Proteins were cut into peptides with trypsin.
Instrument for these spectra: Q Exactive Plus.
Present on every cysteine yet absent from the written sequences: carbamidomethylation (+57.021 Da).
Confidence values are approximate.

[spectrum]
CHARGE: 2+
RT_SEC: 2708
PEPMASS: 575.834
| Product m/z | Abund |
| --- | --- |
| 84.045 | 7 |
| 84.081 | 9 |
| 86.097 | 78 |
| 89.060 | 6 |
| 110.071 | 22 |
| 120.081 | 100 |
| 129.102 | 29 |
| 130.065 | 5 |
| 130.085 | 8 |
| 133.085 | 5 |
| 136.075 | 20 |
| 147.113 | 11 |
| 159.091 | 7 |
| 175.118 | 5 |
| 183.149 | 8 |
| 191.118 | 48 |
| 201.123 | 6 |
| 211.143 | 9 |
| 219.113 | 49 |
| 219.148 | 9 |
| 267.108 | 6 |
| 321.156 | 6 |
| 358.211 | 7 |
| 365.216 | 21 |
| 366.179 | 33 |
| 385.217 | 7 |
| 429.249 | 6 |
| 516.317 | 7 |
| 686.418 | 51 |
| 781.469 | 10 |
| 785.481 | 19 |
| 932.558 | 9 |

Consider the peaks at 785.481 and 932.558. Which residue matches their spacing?
For a gap of 147.077, the match is phenylalanine (F), with residue mass 147.068.

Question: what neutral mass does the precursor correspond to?
Evaluating 2 × (m/z − 1.00728) gives 1149.653 Da.

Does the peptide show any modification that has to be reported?
No reportable modification.

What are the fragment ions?
ion	m/z
y1 +K	147.113
y4 +LQQ	516.317
y6 +GL	686.418
y7 +V	785.481
y8 +F	932.558
b2 +AF	219.113
b3 +F	366.179
y1-H2O	129.102
y1-NH3	130.085
y3-H2O	385.217
a2	191.118
immonium Q-NH3	84.045
immonium K-NH3	84.081
immonium L/I	86.097
immonium F	120.081

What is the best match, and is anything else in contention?
AFFVGLLQQK
Reliability: high